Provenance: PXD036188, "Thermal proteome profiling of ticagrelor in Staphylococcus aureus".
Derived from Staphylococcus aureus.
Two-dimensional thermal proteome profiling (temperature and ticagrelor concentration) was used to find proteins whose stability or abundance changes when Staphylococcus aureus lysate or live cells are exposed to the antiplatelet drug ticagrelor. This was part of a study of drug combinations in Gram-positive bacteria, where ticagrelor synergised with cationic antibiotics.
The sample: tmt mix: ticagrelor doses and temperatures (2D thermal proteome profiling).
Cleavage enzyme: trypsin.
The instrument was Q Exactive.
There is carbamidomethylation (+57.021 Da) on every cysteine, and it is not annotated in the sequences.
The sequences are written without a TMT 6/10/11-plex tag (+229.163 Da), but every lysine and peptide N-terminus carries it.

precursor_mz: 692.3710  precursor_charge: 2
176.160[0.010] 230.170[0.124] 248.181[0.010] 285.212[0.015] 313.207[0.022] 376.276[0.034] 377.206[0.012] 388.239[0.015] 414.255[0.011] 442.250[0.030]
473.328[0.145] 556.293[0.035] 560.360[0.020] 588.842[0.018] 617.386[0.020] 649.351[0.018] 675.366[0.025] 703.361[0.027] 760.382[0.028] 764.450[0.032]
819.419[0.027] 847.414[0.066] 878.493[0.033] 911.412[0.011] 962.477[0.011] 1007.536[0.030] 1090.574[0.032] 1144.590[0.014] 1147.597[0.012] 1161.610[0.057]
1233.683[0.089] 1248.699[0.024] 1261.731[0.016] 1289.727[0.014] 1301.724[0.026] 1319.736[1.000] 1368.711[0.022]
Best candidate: M[+15.9949]ENFGSPK (prob. 0.99)
Modified residues: oxidation on M1
Monoisotopic mass: 1382.7270 Da
Precursor mass error: +0.3 ppm
Explained intensity: 30%
Precursor neutral mass: 1382.727 Da
Order not shown by the fragments: none
Peak annotations: {"whole tag": 230.170, "y1": 376.276, "b1": 377.206, "b2-CH4SO": 442.250, "y2": 473.328, "b3-CH4SO": 556.293, "y3": 560.360, "y4": 617.386, "b4-CH4SO": 703.361, "b5-CH4SO": 760.382, "y5": 764.450, "b6-CH4SO": 847.414, "y6": 878.493, "b6": 911.412, "y7": 1007.536}